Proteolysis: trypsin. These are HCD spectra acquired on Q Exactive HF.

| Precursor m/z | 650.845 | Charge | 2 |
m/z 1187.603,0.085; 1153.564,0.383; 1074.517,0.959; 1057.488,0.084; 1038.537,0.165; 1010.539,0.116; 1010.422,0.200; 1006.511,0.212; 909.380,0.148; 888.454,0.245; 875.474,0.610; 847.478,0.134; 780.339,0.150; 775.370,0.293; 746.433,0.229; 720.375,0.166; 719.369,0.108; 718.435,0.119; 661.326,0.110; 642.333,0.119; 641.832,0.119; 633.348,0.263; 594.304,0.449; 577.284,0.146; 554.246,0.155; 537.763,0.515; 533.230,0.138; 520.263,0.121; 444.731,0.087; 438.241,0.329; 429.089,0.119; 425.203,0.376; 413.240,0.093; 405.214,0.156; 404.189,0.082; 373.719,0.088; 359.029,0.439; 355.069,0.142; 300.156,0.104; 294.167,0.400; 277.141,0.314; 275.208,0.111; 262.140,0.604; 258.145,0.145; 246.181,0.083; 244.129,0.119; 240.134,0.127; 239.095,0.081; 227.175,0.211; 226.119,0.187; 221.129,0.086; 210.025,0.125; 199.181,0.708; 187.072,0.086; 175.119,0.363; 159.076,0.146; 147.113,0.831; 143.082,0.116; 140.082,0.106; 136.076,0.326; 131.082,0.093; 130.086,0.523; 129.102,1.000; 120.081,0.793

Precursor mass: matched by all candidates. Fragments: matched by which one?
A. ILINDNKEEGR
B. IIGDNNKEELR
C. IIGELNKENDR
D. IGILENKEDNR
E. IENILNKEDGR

Answer: C
Match counts for b and y ions: 6 for A, 6 for B, 13 for C, 7 for D and 4 for E.

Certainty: 99%
Ion assignments: y1 at 175.119; a2 at 199.181; b2 at 227.175; internal-IGE at 300.156; y3 at 404.189; b4 at 413.240; y7(2+) at 444.731; y4 at 533.230; y9(2+) at 537.763; y10(2+) at 594.304; parent-17(2+) at 642.333; y5 at 661.326; y6 at 775.370; y7 at 888.454; y9-17 at 1057.488; y9 at 1074.517; y10 at 1187.603
Probable co-eluting peptide: HRPELIEYDK [z=2] - y1 at 147.113; y2 at 262.140; b2 at 294.167; y3 at 425.203; b4 at 520.263; y4 at 554.246; b5 at 633.348; b6 at 746.433; b7 at 875.474; y8 at 1006.511; b8 at 1038.537; b9 at 1153.564